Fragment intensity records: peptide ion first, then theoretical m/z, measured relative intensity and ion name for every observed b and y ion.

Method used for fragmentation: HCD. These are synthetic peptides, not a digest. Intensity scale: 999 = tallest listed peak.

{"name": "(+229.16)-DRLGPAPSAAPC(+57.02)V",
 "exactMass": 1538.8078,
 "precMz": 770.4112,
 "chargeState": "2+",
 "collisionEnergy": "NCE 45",
 "data": {"118.086": [30, "y1"], "278.117": [999, "y2"], "345.197": [210, "b1"], "375.170": [270, "y3"], "420.250": [100, "b6(2+)"], "468.777": [90, "b7(2+)"], "501.298": [100, "b2"], "512.293": [190, "b8(2+)"], "547.811": [60, "b9(2+)"], "583.330": [10, "b10(2+)"], "614.382": [10, "b3"], "671.404": [20, "b4"], "768.457": [20, "b5"], "839.494": [40, "b6"], "1023.578": [30, "b8"], "1094.616": [30, "b9"]}}

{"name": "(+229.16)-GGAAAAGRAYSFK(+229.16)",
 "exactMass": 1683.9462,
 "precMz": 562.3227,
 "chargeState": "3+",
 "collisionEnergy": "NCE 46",
 "data": {"287.192": [160, "b1"], "344.213": [180, "b2"], "376.276": [809, "y1"], "415.250": [390, "b3"], "421.246": [180, "b8(2+)"], "486.287": [929, "b4"], "523.344": [320, "y2"], "557.324": [999, "b5"], "610.376": [619, "y3"], "628.362": [420, "b6"], "685.383": [240, "b7"], "773.440": [330, "y4"], "844.477": [230, "y5"]}}

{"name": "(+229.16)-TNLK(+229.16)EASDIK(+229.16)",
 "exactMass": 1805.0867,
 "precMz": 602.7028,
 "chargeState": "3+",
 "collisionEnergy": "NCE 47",
 "data": {"331.218": [360, "b1"], "376.276": [819, "y1"], "445.261": [679, "b2"], "446.253": [130, "y6(2+)"], "458.305": [130, "b4(2+)"], "489.360": [999, "y2"], "522.826": [190, "b5(2+)"], "558.345": [360, "b3"], "601.861": [70, "b7(2+)"], "604.387": [130, "y3"], "624.882": [50, "y7(2+)"], "659.374": [460, "b8(2+)"], "681.424": [40, "y8(2+)"], "691.419": [170, "y4"], "715.916": [20, "b9(2+)"], "738.445": [40, "y9(2+)"], "762.456": [240, "y5"], "891.498": [150, "y6"], "915.603": [30, "b4"], "1044.645": [30, "b5"], "1317.741": [40, "b8"]}}

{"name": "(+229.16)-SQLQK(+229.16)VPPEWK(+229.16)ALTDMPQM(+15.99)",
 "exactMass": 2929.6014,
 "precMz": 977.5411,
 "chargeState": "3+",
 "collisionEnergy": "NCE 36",
 "data": {"166.053": [90, "y1"], "294.112": [60, "y2"], "317.202": [60, "b1"], "391.165": [490, "y3"], "445.261": [70, "b2"], "522.205": [40, "y4"], "522.334": [709, "b5(2+)"], "571.869": [999, "b6(2+)"], "620.395": [40, "b7(2+)"], "686.403": [90, "b4"], "733.443": [50, "b9(2+)"], "826.482": [30, "b10(2+)"], "1005.111": [80, "b11(2+)"], "1040.630": [60, "b12(2+)"], "1043.661": [220, "b5"], "1097.172": [40, "b13(2+)"], "1142.730": [270, "b6"], "1147.696": [20, "b14(2+)"], "1205.209": [260, "b15(2+)"], "1270.729": [40, "b16(2+)"]}}

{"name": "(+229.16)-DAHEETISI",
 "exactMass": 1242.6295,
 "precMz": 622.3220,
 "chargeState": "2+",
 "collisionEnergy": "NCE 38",
 "data": {"110.071": [45, "imm H"], "132.102": [30, "y1"], "219.134": [134, "y2"], "341.672": [581, "b4(2+)"], "345.197": [104, "b1"], "406.193": [999, "b5(2+)"], "416.234": [179, "b2"], "456.717": [731, "b6(2+)"], "513.259": [30, "b7(2+)"], "553.293": [373, "b3"], "556.775": [30, "b8(2+)"], "682.336": [149, "b4"], "811.378": [134, "b5"], "912.426": [89, "b6"]}}